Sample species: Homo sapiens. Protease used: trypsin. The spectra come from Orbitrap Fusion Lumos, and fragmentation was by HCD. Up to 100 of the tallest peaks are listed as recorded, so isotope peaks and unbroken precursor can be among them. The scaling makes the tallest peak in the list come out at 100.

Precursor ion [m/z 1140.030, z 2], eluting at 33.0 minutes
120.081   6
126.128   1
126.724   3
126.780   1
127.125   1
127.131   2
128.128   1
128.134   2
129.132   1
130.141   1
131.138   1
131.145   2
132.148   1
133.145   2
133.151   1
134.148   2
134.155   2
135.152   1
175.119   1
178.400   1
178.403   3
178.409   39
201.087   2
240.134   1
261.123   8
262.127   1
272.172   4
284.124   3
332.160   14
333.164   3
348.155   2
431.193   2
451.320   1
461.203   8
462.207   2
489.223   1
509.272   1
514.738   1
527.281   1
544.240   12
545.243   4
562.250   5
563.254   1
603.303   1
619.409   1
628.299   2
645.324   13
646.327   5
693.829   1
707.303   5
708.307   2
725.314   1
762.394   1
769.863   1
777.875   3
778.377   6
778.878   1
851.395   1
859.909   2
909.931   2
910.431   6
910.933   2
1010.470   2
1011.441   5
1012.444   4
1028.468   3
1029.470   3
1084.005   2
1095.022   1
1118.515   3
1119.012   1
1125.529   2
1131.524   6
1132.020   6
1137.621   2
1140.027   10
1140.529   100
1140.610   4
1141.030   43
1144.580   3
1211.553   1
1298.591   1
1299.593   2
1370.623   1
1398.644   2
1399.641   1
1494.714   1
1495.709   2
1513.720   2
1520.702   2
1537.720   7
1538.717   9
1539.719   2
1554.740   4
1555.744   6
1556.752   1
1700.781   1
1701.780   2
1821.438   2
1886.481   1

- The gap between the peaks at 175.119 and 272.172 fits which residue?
  The step is 97.053; proline (P) has residue mass 97.053 and matches it.

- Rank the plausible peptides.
  [+42.0106]-AFAETYPAASSLPNGDC[+57.0215]GRPR (high, 99%)

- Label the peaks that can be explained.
  y1 175.119, y2 272.172, y5 645.324, y9 1028.468, y13(2+) 693.829, y15 1554.740, y15(2+) 777.875, y17(2+) 909.931, b2 261.123, b3 332.160, b4 461.203, b5 562.250, b6 725.314, y5-NH3 628.299, y9-NH3 1011.441, y11-NH3 1211.553, y12-NH3 1298.591, y15-NH3 1537.720, y16-NH3 1700.781, b5-H2O 544.240, b6-H2O 707.303, precursor-NH3(2+) 1131.524, precursor(2+) 1140.027, internal AE 201.087, internal PAA 240.134, internal FAE 348.155, internal PAASSL 527.281, Imm-F 120.081, reporter 126.128, reporter 127.125, reporter 127.131, reporter 128.128, reporter 128.134, reporter 129.132, reporter 130.141, reporter 131.138, reporter 131.145, reporter 132.148, reporter 133.145, reporter 133.151, reporter 134.148, reporter 134.155, reporter 135.152, b2 13C 262.127, b3 13C 333.164, b4 13C 462.207, b5-H2O 13C 545.243, b5 13C 563.254, y5 13C 646.327, b6-H2O 13C 708.307, y9-NH3 13C 1012.444, y9 13C 1029.470, precursor-NH3(2+) 13C 1132.020, y12-NH3 13C 1299.593, y15-NH3 13C 1538.717, y15-NH3 13C2 1539.719, y15 13C 1555.744, y15 13C2 1556.752, y16-NH3 13C 1701.780

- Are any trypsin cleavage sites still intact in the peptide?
  None present.

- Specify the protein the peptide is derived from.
  Adenylosuccinate synthetase isozyme 2 (ADSS2, P30520), residues 2 to 22.